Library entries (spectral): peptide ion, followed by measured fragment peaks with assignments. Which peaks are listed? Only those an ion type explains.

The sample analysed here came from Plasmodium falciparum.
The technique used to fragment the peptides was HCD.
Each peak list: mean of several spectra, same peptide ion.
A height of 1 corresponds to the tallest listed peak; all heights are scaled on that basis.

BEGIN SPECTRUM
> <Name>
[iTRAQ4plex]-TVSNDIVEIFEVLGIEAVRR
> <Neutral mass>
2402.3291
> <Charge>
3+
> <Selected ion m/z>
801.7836
m/e	Int.	ion
145.108	0.16	cleaved tag
175.119	0.60	y1
218.162	0.25	a1
229.118	0.21	internal DI
243.134	0.16	internal EI
246.156	0.43	b1
251.167	0.19	y4(2+)
277.118	0.19	internal FE
345.226	0.27	b2
501.324	0.15	y4
506.816	0.24	y9(2+)
630.363	0.31	y5
661.329	0.93	b5
701.414	0.25	y12(2+)
774.413	0.62	b6
783.448	0.42	y7-NH3
815.470	0.26	y14(2+)
872.013	0.75	y15(2+)
873.481	0.33	b7
896.534	0.27	y8-NH3
913.558	0.22	y8
929.528	0.25	y16(2+)
986.548	0.42	y17(2+)
1002.525	0.60	b8
1012.624	0.15	y9
1030.064	0.95	y18(2+)
1079.598	1.00	y19(2+)
1115.612	0.32	b9
END SPECTRUM
How sure: almost certain

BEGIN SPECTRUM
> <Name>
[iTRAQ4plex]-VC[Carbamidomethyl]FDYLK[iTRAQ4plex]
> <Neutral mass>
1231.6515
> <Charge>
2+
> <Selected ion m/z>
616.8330
m/e	Int.	ion
133.043	0.03	Imm-C(cam)
136.076	0.17	Imm-Y
145.109	0.70	cleaved tag
216.182	0.13	a1
244.178	0.12	b1
280.112	0.05	internal C[Carbamidomethyl]F-CO
291.215	1.00	y1
308.107	0.04	internal C[Carbamidomethyl]F
376.214	0.04	a2
404.209	0.07	b2
404.300	0.23	y2
423.134	0.14	internal C[Carbamidomethyl]FD
523.283	0.03	a3
551.278	0.03	b3
567.364	0.23	y3
666.306	0.18	b4
682.391	0.06	y4
801.374	0.02	a5
829.368	0.03	b5
829.459	0.05	y5
989.490	0.07	y6
END SPECTRUM
How sure: almost certain

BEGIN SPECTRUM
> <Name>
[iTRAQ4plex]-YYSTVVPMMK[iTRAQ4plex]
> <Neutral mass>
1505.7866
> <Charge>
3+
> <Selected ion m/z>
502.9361
m/e	Int.	ion
136.076	0.06	Imm-Y
145.108	0.37	cleaved tag
201.106	0.35	internal PM-CO
229.101	0.20	internal PM
280.178	0.07	a1
291.215	0.80	y1
308.173	0.33	b1
325.678	0.34	y4(2+)
422.256	1.00	y2
471.237	0.20	b2
540.259	0.20	b3-H2O
553.297	0.59	y3
558.269	0.15	b3
631.320	0.04	a4
641.306	0.76	b4-H2O
650.350	0.71	y4
659.317	0.23	b4
730.389	0.05	a5
740.375	0.27	b5-H2O
758.385	0.08	b5
END SPECTRUM
How sure: almost certain